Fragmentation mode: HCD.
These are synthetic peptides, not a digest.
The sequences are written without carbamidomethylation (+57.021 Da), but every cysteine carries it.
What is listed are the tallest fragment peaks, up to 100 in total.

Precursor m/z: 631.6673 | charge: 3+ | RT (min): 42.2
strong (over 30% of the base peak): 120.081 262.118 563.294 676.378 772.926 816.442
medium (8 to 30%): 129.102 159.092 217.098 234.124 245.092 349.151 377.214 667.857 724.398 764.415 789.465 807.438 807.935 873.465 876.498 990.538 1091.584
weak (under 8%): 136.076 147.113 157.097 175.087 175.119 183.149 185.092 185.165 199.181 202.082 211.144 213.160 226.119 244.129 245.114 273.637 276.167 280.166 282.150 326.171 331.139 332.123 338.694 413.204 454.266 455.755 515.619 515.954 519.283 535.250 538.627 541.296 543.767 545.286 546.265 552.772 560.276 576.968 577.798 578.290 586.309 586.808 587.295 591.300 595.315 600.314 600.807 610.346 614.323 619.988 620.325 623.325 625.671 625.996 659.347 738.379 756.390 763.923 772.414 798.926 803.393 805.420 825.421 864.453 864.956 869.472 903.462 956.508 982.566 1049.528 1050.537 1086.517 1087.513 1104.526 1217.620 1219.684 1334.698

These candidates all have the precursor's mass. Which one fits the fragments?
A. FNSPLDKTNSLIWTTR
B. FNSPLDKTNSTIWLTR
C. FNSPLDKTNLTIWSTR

(A)

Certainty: very high
Assigned peaks: immonium F (120.081), internal-SP-CO (157.097), immonium W (159.092), y1 (175.119), internal-PL-CO (183.149), internal-SP (185.092), internal-NS (202.082), internal-PL (211.144), a2 (234.124), internal-DK (244.129), b2-NH3 (245.092), b2 (262.118), y4-NH3++ (273.637), y2 (276.167), y4++ (282.150), internal-PLD (326.171), b3-H2O (331.139), b3-NH3 (332.123), y5++ (338.694), b3 (349.151), y3 (377.214), internal-SPLD (413.204), internal-PLDK (454.266), y13+++ (515.619), y13+++ isotope (515.954), b10-H2O++ (543.767), y4-H2O (545.286), y4-NH3 (546.265), b10++ (552.772), y4 (563.294), b11-H2O++ (600.314), b11-NH3++ (600.807), y10++ (610.346), p-H2O+++ (625.671), p-NH3+++ (625.996), y5-NH3 (659.347), y11++ (667.857), y5 (676.378), y12++ (724.398), y13-H2O++ (763.923), y13-NH3++ (764.415), y13++ (772.926), y6 (789.465), y14-H2O++ (807.438), y14-NH3++ (807.935), y14++ (816.442), y15-H2O++ (864.453), y15-NH3++ (864.956), y15++ (873.465), y7 (876.498), b8 (903.462), y8 (990.538), b10-H2O (1086.517), b10-NH3 (1087.513), y9 (1091.584), b10 (1104.526), b11 (1217.620), y10 (1219.684), y11 (1334.698)